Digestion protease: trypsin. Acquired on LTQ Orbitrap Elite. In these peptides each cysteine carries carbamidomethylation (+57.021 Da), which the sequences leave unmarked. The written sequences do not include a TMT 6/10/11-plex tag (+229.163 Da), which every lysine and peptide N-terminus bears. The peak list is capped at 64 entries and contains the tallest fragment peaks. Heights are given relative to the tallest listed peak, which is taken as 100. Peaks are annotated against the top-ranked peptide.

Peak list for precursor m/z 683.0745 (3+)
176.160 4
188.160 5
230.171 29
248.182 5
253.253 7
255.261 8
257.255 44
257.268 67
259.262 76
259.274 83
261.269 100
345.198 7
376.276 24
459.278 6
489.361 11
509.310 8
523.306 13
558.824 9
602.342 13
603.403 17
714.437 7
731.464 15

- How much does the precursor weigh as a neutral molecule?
  2046.202 Da, the result of (m/z minus 1.00728) times 3.

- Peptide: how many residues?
  The peptide has 12 residues.

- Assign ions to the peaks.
  376.28 = y1 +K, 489.36 = y2 +I, 603.40 = y3 +N, 731.46 = y4 +Q, 345.20 = b1 +D, 459.28 = b4²⁺ +KTN, 523.31 = b5²⁺ +Q, 558.82 = b6²⁺ +A, 602.34 = b7²⁺ +S, 714.44 = y4-NH3, 230.17 = intact tag

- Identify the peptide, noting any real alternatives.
  DKTNQASIQNIK [0.99]

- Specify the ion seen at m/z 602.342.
  What appears at m/z 602.342 is b7²⁺, namely the first 7 residues (DKTNQAS), charge 2+.

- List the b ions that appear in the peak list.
  b1, b4, b5, b6 and b7.

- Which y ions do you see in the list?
  y1, y2, y3 and y4.